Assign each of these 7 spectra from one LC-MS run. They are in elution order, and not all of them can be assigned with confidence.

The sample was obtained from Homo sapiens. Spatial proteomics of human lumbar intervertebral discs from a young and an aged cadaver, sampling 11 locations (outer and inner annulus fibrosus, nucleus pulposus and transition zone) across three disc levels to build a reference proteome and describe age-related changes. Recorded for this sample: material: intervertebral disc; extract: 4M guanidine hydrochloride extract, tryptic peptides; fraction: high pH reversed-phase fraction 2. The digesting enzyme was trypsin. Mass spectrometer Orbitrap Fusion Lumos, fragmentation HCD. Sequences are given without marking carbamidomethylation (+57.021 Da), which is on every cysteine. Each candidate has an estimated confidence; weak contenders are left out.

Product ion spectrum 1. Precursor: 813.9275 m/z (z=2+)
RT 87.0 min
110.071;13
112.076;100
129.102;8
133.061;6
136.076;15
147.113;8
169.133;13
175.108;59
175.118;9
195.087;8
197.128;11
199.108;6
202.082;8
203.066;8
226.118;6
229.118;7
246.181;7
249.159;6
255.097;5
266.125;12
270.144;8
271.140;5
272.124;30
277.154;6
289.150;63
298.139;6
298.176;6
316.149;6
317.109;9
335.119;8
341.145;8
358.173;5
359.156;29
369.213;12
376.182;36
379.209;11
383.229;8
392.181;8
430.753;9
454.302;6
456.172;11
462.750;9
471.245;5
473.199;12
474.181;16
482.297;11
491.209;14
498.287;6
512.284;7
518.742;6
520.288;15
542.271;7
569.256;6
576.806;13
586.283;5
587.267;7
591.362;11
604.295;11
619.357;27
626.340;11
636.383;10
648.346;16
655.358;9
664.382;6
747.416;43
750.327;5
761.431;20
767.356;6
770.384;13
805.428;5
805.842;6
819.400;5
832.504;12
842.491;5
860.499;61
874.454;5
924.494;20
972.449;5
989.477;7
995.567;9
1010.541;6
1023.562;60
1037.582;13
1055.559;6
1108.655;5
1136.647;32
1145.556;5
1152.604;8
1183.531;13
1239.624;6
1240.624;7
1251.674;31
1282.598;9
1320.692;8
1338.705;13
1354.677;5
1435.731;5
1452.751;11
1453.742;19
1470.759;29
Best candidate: not identified

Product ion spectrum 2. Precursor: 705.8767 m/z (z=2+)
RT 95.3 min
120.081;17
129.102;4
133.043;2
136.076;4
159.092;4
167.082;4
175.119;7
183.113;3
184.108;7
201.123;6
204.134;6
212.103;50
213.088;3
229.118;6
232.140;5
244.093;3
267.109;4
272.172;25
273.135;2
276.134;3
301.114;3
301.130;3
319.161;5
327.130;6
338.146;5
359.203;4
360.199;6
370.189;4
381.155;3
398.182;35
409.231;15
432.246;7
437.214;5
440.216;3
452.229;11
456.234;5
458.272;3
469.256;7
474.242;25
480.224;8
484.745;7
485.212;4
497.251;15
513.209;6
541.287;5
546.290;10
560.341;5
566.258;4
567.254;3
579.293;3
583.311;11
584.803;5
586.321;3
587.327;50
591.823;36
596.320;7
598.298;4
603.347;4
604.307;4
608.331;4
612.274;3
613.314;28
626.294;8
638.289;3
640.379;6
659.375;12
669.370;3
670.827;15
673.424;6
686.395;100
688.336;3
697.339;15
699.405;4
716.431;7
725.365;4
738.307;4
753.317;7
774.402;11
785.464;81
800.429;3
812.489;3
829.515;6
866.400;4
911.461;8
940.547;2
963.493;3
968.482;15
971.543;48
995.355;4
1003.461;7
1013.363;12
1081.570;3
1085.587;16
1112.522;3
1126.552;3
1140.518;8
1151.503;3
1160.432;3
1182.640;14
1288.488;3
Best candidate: IDPNWVVLNQGR [confident, 99%]
Chemical formula: C63H99N19O18
Theoretical neutral mass: 1409.7415 Da
Intensity explained: 57%
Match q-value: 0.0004
Source protein: Cartilage oligomeric matrix protein (COMP, P49747)
Position in protein: 547-558
Species: Homo sapiens
Ion assignments: {"686.395": "y6", "785.464": "y7", "587.327": "y5", "212.103": "internal-PN", "971.543": "y8", "591.823": "y10++", "398.182": "internal-PNW", "474.242": "y4", "1085.587": "y9", "497.251": "internal-PNWV", "1182.640": "y10", "583.311": "y10-NH3++", "626.294": "b5", "184.108": "internal-PN-CO", "175.119": "y1", "596.320": "internal-PNWVV", "513.209": "internal-DPNW", "229.118": "b2", "201.123": "a2", "327.130": "internal-DPN", "360.199": "y3", "232.140": "y2", "456.234": "y4-H2O", "725.365": "b6", "159.092": "imm(W)", "598.298": "a5", "301.130": "internal-NW", "440.216": "b4", "669.370": "y6-NH3", "213.088": "internal-DP", "273.135": "internal-NW-CO"}

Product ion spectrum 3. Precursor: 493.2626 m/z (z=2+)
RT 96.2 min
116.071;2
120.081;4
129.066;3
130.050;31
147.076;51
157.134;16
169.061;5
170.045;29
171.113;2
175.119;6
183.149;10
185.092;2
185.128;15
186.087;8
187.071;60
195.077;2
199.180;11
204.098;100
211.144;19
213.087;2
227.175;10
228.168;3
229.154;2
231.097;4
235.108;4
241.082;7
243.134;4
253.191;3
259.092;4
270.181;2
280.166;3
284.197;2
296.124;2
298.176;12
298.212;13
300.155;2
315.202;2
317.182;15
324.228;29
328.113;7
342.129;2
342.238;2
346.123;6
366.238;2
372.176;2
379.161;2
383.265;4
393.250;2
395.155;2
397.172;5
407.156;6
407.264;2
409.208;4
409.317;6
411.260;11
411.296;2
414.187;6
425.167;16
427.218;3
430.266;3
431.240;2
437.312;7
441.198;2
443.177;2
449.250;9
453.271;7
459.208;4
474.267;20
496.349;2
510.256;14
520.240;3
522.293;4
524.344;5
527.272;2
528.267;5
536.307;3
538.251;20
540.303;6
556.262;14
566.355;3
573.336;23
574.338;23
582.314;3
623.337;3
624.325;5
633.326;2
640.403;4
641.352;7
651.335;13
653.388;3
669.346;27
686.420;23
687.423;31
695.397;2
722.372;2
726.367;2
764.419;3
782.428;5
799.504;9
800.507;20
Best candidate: EESPLLIGQ [confident, 99%]
Chemical formula: C43H72N10O16
Theoretical neutral mass: 984.5128 Da
Intensity explained: 58%
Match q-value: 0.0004
Source protein: Fibronectin (FN1, P02751)
Position in protein: 1526-1534
Species: Homo sapiens
Ion assignments: {"204.098": "y2", "187.071": "y2-NH3", "147.076": "y1", "130.050": "y1-NH3", "324.228": "internal-PLL", "669.346": "b6", "538.251": "b5-H2O", "211.144": "internal-PL", "425.167": "b4-H2O", "317.182": "y3", "556.262": "b5", "651.335": "b6-H2O", "298.176": "internal-SPL", "411.260": "internal-SPLL", "199.180": "internal-LL-CO", "227.175": "internal-LL", "183.149": "internal-PL-CO", "186.087": "y2-H2O", "437.312": "internal-PLLI", "641.352": "a6", "328.113": "b3-H2O", "241.082": "b2-H2O", "346.123": "b3", "782.428": "b7", "528.267": "a5", "231.097": "a2", "259.092": "b2", "640.403": "y6", "427.218": "internal-ESPL", "430.266": "y4", "764.419": "b7-H2O", "280.166": "internal-SPL-H2O", "129.066": "y1-H2O", "284.197": "internal-LIG", "300.155": "y3-NH3", "443.177": "b4", "185.092": "internal-SP", "171.113": "internal-IG"}

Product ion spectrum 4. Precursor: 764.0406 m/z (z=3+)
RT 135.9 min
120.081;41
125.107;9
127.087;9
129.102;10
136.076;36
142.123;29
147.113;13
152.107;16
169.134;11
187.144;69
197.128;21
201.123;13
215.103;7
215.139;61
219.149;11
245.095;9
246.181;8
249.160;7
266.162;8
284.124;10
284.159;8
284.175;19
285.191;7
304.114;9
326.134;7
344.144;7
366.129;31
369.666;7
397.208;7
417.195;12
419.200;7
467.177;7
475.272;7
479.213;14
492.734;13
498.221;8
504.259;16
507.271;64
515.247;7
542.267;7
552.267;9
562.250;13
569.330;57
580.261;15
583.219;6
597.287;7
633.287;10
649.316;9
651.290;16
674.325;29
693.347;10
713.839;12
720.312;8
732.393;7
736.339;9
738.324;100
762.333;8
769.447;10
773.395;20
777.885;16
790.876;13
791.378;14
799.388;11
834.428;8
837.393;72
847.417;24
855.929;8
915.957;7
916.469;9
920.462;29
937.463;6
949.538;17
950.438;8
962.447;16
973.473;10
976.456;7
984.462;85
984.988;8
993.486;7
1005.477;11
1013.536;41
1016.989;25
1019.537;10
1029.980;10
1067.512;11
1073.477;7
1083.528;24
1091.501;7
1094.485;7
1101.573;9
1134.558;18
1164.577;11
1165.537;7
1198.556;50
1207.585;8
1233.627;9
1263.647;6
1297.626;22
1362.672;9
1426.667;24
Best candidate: LTSDYLK(carb)EVDVFVSM(ox)GYHK [fairly confident, 90%]
Chemical formula: C103H156N24O33S
Theoretical neutral mass: 2289.0987 Da
Intensity explained: 67%
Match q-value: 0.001
Source protein: Hyaluronan and proteoglycan link protein 1 (HAPLN1, P10915)
Position in protein: 84-102
Species: Homo sapiens
Ion assignments: {"738.324": "y6", "984.462": "y8", "837.393": "y7", "187.144": "a2", "215.139": "b2", "1198.556": "y10", "120.081": "imm(F)", "136.076": "imm(Y)", "366.129": "internal-SDY", "920.462": "y8-CH4SO", "674.325": "y6-CH4SO", "847.417": "b7-NH3", "1083.528": "y9", "1426.667": "y12", "1297.626": "y11", "197.128": "b2-H2O", "773.395": "y7-CH4SO", "284.175": "y2", "1134.558": "y10-CH4SO", "504.259": "y4", "651.290": "y5", "580.261": "b5", "791.378": "y13-NH3++ 13C", "479.213": "internal-SDYL", "492.734": "y8++", "790.876": "y13-NH3++", "147.113": "y1", "562.250": "b5-H2O", "713.839": "y12++", "417.195": "b4", "799.388": "y13++", "129.102": "y1-H2O", "1019.537": "y9-CH4SO", "693.347": "b6", "1029.980": "y17-NH3++", "304.114": "internal-TSD", "552.267": "a5", "649.316": "y11++", "1233.627": "y11-CH4SO", "1362.672": "y12-CH4SO", "1207.585": "b10", "266.162": "y2-H2O", "855.929": "y14++", "720.312": "y6-H2O", "284.159": "b3-H2O", "993.486": "b8", "515.247": "internal-K(carb)EVD", "467.177": "internal-TSDY", "542.267": "y9++", "344.144": "internal-EVD", "369.666": "y6++", "215.103": "internal-VD", "419.200": "y7++", "326.134": "internal-EVD-H2O", "976.456": "b8-NH3", "285.191": "internal-LK(carb)", "937.463": "y15++"}

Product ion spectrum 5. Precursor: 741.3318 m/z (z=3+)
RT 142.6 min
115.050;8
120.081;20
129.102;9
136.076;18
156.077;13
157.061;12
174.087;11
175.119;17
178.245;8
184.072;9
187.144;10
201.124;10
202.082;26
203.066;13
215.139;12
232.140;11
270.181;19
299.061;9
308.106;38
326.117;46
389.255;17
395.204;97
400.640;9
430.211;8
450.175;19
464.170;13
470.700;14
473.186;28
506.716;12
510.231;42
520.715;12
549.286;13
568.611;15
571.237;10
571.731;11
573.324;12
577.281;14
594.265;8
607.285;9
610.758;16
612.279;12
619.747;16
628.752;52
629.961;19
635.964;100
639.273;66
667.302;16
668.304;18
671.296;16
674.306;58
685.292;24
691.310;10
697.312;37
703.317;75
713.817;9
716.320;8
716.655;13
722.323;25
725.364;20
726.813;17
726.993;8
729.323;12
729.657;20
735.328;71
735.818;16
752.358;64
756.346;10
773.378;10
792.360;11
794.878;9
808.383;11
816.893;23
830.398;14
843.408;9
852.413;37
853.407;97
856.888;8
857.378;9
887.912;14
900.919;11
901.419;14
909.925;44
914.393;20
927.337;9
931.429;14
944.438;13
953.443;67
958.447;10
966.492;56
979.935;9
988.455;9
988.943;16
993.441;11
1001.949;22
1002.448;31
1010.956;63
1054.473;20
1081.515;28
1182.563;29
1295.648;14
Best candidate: unassigned

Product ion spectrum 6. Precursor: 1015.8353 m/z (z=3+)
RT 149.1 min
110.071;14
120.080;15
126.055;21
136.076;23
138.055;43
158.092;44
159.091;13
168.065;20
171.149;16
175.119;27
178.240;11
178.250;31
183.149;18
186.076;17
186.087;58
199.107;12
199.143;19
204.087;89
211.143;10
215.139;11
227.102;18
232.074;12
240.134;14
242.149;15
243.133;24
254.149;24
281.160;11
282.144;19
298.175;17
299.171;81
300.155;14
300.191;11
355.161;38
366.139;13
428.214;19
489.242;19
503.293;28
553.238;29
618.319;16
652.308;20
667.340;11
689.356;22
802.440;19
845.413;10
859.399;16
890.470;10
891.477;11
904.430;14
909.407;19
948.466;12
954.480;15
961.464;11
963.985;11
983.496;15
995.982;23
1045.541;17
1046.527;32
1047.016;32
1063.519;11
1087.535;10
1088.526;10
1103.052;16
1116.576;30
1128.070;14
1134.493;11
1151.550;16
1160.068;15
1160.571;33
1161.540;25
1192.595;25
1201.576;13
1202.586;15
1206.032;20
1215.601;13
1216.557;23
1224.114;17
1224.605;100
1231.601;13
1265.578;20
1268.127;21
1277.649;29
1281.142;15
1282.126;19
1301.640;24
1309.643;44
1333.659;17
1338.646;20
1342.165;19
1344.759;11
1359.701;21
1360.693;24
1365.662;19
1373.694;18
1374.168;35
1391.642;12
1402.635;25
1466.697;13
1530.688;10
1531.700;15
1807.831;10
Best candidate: NALEGLENLTALYLQHNEIQEVGSSM(ox)R [confident, 99%]
Chemical formula: C129H209N37O46S
Theoretical neutral mass: 3044.4873 Da
Intensity explained: 46%
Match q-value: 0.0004
Source protein: Fibromodulin (FMOD, Q06828)
Position in protein: 194-220
Species: Homo sapiens
Ion assignments: {"1224.605": "y21++", "299.171": "b3", "186.087": "b2", "1309.643": "y23++", "158.092": "a2", "1374.168": "y24++", "1160.571": "y20++ 13C", "1277.649": "y23-CH4SO++", "553.238": "y5", "175.119": "y1", "1402.635": "y12", "1192.595": "y21-CH4SO++", "136.076": "imm(Y)", "995.982": "y17++", "1338.646": "y12-CH4SO", "1265.578": "y11", "652.308": "y6", "428.214": "b4", "1342.165": "y24-CH4SO++", "909.407": "y8", "282.144": "b3-NH3", "489.242": "y5-CH4SO", "1365.662": "y24-NH3++", "1103.052": "y19++", "954.480": "b9", "1531.700": "y13 13C", "1160.068": "y20++", "1281.142": "y22++", "1202.586": "y11-CH4SO 13C", "1128.070": "y20-CH4SO++", "300.155": "internal-LEG", "110.071": "imm(H)", "1466.697": "y13-CH4SO", "1215.601": "y21-H2O++", "1201.576": "y11-CH4SO", "963.985": "y17-CH4SO++", "281.160": "b3-H2O", "1530.688": "y13", "845.413": "y8-CH4SO", "1087.535": "y10-CH4SO"}

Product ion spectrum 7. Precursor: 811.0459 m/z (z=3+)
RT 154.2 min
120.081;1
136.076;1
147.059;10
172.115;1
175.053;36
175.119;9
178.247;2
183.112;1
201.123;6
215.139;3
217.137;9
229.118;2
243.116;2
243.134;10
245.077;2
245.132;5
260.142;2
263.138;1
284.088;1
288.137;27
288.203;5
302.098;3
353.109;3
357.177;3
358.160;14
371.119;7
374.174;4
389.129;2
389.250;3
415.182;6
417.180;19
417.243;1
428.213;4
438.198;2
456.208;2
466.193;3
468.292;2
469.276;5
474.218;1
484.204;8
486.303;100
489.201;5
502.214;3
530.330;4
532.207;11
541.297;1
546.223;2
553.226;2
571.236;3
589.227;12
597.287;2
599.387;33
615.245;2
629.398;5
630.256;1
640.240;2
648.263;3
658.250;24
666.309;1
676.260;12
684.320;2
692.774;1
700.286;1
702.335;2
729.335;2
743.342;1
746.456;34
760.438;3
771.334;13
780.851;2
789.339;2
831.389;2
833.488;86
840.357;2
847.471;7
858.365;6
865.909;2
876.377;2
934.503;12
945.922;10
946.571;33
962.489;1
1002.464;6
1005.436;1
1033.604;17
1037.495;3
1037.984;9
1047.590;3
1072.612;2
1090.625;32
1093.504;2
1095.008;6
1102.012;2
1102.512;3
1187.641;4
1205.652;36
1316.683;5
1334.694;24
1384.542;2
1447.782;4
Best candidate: DLQAICGISCDELSSMVLELR + a sodium ion in place of a proton (+21.982 Da) (site open) [tentative, 40%]; alternatively anything else [tentative, 60%]
Ion assignments: {"934.503": "y8", "945.922": "y16++", "1037.984": "y18++", "175.119": "y1", "847.471": "y7", "201.123": "a2", "1002.464": "y17++", "288.203": "y2", "629.398": "y5", "530.330": "y4", "428.213": "b4", "357.177": "b3", "1102.512": "y19++ 13C", "760.438": "y6", "1047.590": "y9", "865.909": "y15++", "780.851": "y13++", "229.118": "b2", "1102.012": "y19++", "1384.542": "b12", "1093.504": "y19-NH3++", "417.243": "y3", "541.297": "b5"}